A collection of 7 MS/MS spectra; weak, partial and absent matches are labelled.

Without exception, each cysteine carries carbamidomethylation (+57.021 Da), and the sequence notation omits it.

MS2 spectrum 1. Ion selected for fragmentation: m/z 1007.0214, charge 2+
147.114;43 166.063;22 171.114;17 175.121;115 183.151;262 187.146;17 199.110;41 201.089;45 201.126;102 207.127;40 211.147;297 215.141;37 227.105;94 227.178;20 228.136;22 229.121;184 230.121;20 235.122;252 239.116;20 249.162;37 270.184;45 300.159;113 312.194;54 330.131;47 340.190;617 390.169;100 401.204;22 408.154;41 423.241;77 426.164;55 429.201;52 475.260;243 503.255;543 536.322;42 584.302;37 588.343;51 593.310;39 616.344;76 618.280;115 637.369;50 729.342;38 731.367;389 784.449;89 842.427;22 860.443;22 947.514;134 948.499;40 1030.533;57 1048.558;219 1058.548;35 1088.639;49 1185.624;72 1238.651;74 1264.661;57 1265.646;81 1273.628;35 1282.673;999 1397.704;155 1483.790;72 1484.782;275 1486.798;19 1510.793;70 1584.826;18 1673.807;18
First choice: unidentified

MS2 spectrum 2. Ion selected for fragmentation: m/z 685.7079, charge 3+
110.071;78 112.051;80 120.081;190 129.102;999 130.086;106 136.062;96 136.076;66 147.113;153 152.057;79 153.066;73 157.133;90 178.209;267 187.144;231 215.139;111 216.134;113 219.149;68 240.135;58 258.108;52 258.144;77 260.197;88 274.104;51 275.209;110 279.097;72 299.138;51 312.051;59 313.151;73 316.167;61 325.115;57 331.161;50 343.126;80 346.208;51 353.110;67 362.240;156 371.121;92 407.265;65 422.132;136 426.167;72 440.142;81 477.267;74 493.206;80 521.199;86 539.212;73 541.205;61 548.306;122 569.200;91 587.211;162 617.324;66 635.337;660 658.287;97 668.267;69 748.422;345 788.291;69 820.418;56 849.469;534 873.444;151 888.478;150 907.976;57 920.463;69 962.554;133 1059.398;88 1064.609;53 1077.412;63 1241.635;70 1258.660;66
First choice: unassigned

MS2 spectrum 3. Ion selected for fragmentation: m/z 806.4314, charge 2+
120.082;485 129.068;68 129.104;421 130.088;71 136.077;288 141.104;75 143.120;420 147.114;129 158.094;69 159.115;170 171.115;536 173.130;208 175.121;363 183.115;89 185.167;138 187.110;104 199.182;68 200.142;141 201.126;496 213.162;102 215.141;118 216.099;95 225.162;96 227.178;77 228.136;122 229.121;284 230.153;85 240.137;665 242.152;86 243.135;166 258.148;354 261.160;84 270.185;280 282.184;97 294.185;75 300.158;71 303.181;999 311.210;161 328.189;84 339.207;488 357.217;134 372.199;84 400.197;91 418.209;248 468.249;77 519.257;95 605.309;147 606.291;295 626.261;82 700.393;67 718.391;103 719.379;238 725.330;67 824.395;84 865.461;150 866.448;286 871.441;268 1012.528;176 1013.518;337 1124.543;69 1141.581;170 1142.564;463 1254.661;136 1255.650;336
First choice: GLSVIEFFISTN(deam)GAR (near certain, 99%)
PTMs: deamidation on N12
Molecular formula: C73H114N18O23
Bond coverage: 12 of 14
Annotated peaks: 303.181 -> y3; 240.137 -> b3-H2O; 171.115 -> b2; 201.126 -> internal LS; 339.207 -> b4-H2O; 120.082 -> immonium F; 1142.564 -> y10; 143.120 -> a2; 175.121 -> y1; 258.148 -> b3; 1013.518 -> y9; 1255.650 -> y11; 606.291 -> y6; 866.448 -> y8; 418.209 -> y4; 719.379 -> y7; 173.130 -> internal LS-CO; 159.115 -> internal SV-CO; 243.135 -> internal IE; 185.167 -> internal VI-CO; 357.217 -> b4; 215.141 -> internal IE-CO; 187.110 -> internal SV; 213.162 -> internal VI; 519.257 -> y5; 400.197 -> y4-H2O; 183.115 -> internal LS-H2O; 230.153 -> a3; 261.160 -> internal FI; 1124.543 -> y10-H2O; 158.094 -> y1-NH3; 129.068 -> internal GA

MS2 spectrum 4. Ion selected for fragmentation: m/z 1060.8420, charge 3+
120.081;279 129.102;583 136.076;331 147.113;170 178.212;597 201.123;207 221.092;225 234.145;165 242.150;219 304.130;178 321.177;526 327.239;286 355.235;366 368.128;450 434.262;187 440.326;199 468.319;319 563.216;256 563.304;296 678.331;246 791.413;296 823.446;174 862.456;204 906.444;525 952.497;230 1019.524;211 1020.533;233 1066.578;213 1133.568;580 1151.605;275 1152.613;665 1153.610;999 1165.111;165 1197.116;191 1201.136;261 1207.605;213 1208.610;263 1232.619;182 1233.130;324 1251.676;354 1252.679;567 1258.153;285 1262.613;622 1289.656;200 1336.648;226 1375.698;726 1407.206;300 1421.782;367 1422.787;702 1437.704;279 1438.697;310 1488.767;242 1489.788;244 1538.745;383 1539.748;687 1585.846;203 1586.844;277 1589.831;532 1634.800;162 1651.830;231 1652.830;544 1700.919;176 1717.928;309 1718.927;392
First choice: YGM(ox)SFNASM(ox)GAEAIKTLLENLDLDELSSK picked at isotope +1 (very likely, 95%)
PTMs: oxidation on M3 and oxidation on M9
Molecular formula: C136H219N33O50S2
Bond coverage: 19 of 28
Annotated peaks: 1375.698 -> y12; 1262.613 -> y11; 129.102 -> y1-H2O; 1133.568 -> y10; 1589.831 -> y14; 321.177 -> y3; 906.444 -> y8; 368.128 -> b3; 1718.927 -> y15 M+1; 136.076 -> immonium Y; 1233.130 -> y23^2 M+1; 1717.928 -> y15; 563.304 -> y5; 791.413 -> y7; 120.081 -> immonium F; 678.331 -> y6; 1020.533 -> y9 M+1; 221.092 -> b2; 1019.524 -> y9; 201.123 -> internal LS; 1289.656 -> y24^2; 1197.116 -> y22^2; 434.262 -> y4; 1232.619 -> y23^2; 304.130 -> b3-CH4SO; 147.113 -> y1; 1165.111 -> y22-CH4SO^2; 234.145 -> y2

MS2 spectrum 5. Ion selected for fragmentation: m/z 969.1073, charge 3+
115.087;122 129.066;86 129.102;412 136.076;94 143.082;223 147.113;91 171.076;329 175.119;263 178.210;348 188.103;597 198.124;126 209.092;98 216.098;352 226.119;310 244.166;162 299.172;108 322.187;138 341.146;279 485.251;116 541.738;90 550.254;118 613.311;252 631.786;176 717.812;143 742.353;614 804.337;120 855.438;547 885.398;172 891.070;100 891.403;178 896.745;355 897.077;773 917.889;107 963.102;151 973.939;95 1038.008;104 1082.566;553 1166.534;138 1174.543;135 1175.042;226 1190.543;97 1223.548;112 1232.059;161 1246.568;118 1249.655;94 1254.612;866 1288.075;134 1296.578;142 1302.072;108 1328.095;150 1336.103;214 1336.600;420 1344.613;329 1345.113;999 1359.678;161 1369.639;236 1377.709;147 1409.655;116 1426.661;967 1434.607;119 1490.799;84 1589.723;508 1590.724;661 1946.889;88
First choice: unassigned

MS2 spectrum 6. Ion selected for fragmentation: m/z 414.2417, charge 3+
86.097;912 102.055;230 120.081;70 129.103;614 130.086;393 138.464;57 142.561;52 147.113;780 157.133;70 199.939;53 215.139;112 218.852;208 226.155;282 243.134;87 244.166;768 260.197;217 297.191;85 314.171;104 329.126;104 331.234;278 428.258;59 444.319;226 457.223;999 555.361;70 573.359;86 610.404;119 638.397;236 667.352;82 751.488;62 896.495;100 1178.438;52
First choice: KPCAPLEIAIK picked at isotope +1 (near certain, 99%)
PTMs: only the fixed ones
Molecular formula: C56H98N14O15S
Bond coverage: 7 of 10
Annotated peaks: 457.223 -> b4; 86.097 -> immonium L/I; 147.113 -> y1; 129.103 -> y1-H2O; 130.086 -> y1-NH3; 226.155 -> b2; 331.234 -> y3; 102.055 -> immonium E; 444.319 -> y4; 260.197 -> y2; 215.139 -> internal LE-CO; 329.126 -> internal PCA; 314.171 -> internal EIA; 243.134 -> internal LE; 573.359 -> y5; 667.352 -> b6

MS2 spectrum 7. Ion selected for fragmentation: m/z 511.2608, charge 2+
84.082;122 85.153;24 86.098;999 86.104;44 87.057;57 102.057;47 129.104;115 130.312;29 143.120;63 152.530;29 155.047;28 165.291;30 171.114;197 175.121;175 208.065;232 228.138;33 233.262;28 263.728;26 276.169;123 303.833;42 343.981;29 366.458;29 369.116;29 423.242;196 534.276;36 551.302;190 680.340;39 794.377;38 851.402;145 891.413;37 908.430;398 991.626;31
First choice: IGM(ox)GLPDFR (very likely, 95%)
PTMs: oxidation on M3
Molecular formula: C45H72N12O13S
Bond coverage: 4 of 8
Annotated peaks: 86.098 -> immonium L/I; 908.430 -> y8; 171.114 -> b2; 175.121 -> y1; 851.402 -> y7; 143.120 -> a2; 891.413 -> y8-NH3; 534.276 -> y4

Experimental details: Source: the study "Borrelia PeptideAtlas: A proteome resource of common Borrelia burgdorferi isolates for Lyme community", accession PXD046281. Derived from Borreliella burgdorferi.